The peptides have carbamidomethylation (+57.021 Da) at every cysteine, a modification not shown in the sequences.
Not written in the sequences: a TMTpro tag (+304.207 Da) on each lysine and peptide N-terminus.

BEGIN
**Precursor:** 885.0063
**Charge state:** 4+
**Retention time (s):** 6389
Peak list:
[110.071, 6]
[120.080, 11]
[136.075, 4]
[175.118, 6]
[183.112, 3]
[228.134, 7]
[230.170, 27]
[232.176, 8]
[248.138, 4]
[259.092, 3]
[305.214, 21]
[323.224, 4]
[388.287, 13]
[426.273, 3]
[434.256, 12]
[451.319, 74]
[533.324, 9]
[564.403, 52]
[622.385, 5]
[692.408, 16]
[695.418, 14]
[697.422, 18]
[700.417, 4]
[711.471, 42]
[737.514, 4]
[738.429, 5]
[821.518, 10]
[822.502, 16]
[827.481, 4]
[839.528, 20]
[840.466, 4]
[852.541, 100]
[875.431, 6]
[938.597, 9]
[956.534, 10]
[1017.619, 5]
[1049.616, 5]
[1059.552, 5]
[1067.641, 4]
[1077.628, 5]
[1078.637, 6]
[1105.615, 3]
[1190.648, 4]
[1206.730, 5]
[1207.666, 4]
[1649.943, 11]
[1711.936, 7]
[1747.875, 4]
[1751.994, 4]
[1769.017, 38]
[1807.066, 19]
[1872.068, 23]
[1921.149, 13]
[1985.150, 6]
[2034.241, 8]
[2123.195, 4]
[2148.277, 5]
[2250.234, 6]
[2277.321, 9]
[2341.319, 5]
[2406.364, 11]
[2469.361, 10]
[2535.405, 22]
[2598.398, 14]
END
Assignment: KDPEM[+15.9949]VKDIINEEEVQFLK (almost certain)
Mods: oxidation on M5
Chemical formula: C134[13C]28H266N28[15N]8O47S
Theoretical neutral mass: 3535.9954 Da
Mass error: +0.2 ppm
Explained intensity: 60%
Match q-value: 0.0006
Protein: Alanine--tRNA ligase, cytoplasmic (Aars1, Q8BGQ7)
Protein's organism: Mus musculus
Measured neutral mass: 3535.996 Da
Assigned peaks:
451.319  y1
564.403  y2
711.471  y3
839.528  y4
938.597  y5
1067.641  y6
738.429  y13^3
737.514  b1
852.541  b2
1078.637  b4
1872.068  b8
1985.150  b9
1049.616  b10^2
2341.319  b12
821.518  y4-H2O
822.502  y4-NH3
1207.666  b5-H2O
1921.149  b9-CH4SO
2034.241  b10-CH4SO
2148.277  b11-CH4SO
2277.321  b12-CH4SO
2406.364  b13-CH4SO
2535.405  b14-CH4SO
228.134  internal IN
259.092  internal EE
120.080  F immonium
305.214  cleaved tag

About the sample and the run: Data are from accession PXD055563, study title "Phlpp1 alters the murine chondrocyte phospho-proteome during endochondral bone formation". Sample origin: Mus musculus. Recorded for this sample: material: chondrocytes; extract: total protein (unenriched); fraction: 03. Digestion was done with trypsin. Instrument for these spectra: Orbitrap Fusion Lumos.